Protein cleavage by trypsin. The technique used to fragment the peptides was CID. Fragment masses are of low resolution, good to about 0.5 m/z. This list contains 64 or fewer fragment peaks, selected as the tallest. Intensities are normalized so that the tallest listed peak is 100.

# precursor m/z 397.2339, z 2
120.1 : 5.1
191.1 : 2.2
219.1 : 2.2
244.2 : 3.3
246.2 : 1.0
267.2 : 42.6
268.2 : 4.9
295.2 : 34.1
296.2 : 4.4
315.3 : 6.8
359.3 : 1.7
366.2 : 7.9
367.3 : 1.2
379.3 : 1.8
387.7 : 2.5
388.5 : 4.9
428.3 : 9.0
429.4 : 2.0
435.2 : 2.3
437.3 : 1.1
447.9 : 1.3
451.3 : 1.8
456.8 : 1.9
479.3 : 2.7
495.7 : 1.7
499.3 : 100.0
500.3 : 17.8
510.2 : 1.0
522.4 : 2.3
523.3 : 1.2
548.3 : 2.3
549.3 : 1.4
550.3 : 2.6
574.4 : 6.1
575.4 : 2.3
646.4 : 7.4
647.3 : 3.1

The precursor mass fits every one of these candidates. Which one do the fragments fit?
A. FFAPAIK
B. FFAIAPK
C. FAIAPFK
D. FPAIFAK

The answer is B.

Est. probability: 99%
Fragment annotation:
244.2 → y2
315.3 → y3
428.3 → y4
499.3 → y5
646.4 → y6
295.2 → b2
366.2 → b3
479.3 → b4
550.3 → b5
647.3 → b6
267.2 → a2
522.4 → a5
367.3 → b3 iso1
429.4 → y4 iso1
500.3 → y5 iso1